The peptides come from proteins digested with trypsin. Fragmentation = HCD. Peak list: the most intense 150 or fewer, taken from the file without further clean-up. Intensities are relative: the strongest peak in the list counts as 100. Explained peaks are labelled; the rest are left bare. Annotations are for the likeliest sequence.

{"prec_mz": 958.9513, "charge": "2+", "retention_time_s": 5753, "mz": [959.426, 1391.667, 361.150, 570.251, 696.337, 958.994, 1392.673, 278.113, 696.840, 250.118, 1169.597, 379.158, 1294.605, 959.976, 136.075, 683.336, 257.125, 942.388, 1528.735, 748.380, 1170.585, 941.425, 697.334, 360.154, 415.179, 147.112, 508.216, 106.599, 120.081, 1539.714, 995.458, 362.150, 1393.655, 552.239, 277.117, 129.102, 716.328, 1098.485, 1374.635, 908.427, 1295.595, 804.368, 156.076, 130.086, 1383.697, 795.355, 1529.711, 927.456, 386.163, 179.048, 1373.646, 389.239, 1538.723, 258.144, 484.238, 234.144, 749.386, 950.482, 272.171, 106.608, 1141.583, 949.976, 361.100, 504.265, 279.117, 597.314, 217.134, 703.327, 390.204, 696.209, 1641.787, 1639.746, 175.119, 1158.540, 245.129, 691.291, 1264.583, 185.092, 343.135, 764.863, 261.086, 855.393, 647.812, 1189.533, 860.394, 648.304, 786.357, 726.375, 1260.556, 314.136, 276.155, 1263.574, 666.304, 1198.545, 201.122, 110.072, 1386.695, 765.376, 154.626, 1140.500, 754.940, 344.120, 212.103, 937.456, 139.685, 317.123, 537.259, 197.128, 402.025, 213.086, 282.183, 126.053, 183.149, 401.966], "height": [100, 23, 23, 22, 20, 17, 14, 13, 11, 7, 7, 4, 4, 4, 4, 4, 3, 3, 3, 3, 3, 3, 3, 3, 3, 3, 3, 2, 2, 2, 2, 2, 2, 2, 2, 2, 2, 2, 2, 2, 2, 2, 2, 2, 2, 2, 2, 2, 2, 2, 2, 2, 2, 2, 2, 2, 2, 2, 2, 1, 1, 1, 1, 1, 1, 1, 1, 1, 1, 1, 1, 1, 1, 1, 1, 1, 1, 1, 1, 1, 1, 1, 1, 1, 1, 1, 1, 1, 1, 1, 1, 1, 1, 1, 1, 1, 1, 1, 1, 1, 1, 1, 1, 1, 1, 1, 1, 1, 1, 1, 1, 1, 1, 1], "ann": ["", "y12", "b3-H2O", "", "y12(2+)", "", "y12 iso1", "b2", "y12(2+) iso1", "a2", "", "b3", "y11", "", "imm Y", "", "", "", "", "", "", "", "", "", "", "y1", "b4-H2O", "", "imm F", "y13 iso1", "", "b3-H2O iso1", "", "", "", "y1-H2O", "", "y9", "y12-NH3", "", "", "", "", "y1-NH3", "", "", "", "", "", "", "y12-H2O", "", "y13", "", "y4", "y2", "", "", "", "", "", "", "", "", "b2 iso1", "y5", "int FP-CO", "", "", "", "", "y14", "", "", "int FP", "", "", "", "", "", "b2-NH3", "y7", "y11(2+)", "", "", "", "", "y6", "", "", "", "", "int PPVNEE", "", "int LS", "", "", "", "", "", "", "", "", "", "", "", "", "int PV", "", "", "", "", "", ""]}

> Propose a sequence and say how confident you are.
NYTFPPVNEEELSYSK
Certainty: 0.99

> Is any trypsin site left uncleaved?
The peptide contains none.

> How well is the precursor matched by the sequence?
The calculated m/z is 958.9493, so the error is +2.1 ppm.

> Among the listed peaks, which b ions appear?
b2 and b3.

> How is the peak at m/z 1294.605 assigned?
At m/z 1294.605 the ion is y11, which denotes the last 11 residues (PVNEEELSYSK), charge 1+.